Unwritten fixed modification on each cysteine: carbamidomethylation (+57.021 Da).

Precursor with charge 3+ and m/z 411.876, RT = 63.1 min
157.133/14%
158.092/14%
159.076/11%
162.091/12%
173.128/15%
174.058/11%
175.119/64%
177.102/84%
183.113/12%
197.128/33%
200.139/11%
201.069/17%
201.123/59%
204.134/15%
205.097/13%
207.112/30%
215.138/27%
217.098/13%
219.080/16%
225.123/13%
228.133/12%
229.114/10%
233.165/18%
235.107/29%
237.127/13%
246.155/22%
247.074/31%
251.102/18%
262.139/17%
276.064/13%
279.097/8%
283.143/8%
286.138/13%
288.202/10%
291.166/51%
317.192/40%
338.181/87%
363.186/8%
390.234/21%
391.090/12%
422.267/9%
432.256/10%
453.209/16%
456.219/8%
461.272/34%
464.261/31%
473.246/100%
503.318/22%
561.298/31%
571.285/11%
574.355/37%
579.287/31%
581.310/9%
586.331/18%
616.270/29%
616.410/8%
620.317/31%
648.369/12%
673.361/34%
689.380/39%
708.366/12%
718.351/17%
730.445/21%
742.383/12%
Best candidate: DCDINLIKDK, 90%
Mods: only the fixed ones
Chemical formula: C51H88N14O19S
Calculated mass: 1232.6071 Da
Explained intensity: 8%
Bonds covered: 6 of 9
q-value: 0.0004
Source protein: Ketol-acid reductoisomerase (NADP(+)) (ilvC, Q5LTP7)
Organism: Ruegeria pomeroyi
Order not shown by the fragments: D1-C2, N5-L6, D9-K10
What each peak is:
m/z 262.139: y2
m/z 276.064: b2
m/z 390.234: y3
m/z 391.090: b3
m/z 422.267: y7++
m/z 503.318: y4
m/z 730.445: y6
Another precursor seems to contribute: MDLGISGK (2+), giving y2 204.134, b2 247.074, y3 291.166, y5 461.272, y6 574.355, y7 689.380

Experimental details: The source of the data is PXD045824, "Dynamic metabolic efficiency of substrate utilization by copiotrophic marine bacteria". The study covers Alteromonas macleodii and Ruegeria pomeroyi DSS-3. Recorded for this sample: strain: DSS-3; material: cells; medium: acetate. Protease for the digest: trypsin. Instrument = Orbitrap Fusion.